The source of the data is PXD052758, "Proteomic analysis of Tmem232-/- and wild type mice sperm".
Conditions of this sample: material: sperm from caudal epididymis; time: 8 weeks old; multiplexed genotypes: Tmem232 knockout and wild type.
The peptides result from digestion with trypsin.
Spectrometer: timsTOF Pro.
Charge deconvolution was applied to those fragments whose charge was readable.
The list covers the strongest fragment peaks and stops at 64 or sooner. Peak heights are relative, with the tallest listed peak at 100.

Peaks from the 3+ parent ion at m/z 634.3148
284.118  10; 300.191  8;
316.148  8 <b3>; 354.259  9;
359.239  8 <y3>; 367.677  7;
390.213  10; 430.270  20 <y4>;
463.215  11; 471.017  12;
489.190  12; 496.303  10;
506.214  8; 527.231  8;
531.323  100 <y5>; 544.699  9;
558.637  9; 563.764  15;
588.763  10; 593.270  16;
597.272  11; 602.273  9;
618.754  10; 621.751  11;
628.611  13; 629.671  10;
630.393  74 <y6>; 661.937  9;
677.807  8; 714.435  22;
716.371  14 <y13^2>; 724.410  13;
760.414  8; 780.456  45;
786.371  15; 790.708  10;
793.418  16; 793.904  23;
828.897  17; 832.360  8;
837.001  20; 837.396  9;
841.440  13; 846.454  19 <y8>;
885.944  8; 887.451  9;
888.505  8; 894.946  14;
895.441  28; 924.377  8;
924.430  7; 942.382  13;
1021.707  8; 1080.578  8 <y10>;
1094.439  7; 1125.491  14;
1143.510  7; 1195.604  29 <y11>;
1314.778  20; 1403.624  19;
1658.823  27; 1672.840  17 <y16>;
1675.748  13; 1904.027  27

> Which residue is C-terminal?
R = arginine.

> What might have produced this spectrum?
1. IDSPGHVDFSSEVTAALR, secure

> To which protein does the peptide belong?
Elongation factor 2 (Eef2, P58252), residues 103 to 120.